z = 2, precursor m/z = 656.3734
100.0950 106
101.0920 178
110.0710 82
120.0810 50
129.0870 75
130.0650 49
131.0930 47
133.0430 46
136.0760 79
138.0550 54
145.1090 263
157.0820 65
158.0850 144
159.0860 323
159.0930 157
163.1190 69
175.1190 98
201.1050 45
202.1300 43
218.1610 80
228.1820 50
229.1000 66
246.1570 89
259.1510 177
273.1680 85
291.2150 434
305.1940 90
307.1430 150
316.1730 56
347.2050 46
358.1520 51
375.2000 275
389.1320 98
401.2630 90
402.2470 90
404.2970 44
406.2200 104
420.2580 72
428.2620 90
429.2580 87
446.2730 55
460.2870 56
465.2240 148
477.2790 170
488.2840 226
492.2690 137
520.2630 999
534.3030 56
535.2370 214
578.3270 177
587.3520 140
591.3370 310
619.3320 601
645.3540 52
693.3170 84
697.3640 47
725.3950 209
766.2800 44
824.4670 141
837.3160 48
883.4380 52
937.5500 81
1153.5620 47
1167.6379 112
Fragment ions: {"Imm-F": 120.0810, "whole tag": 145.1090, "a(1)": 218.1610, "b(1)": 246.1570, "y(1)": 291.2150, "a(2)": 347.2050, "b(2)": 375.2000, "y(2)-H2O": 402.2470, "y(2)": 420.2580, "a(3)": 460.2870, "y(3)": 477.2790, "b(3)": 488.2840, "y(4)": 578.3270, "b(4)": 587.3520, "y(5)": 725.3950, "y(6)": 824.4670, "y(7)": 937.5500}
Rank 1: [iTRAQ4plex]-TEIVFTGEK[iTRAQ4plex] (99%)
Mods: an iTRAQ 4-plex tag on the N-terminus and an iTRAQ 4-plex tag on K9
Chemical formula: C54[13C]6H98N12[15N]2O18
Calculated mass: 1310.7326 Da
Precursor error: -0.2 ppm
Cleavages seen: 8 of 8
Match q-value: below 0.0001
Species: Mus musculus
Measured neutral mass: 1310.732 Da
Residues the ladder does not order: none

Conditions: Sample organism: Mus musculus. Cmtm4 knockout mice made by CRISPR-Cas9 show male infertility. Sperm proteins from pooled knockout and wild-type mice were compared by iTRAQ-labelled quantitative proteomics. Experimental condition: material: sperm; itraq mix: Cmtm4 knockout and wild type. The peptides come from proteins digested with trypsin. MS/MS acquired on Q Exactive.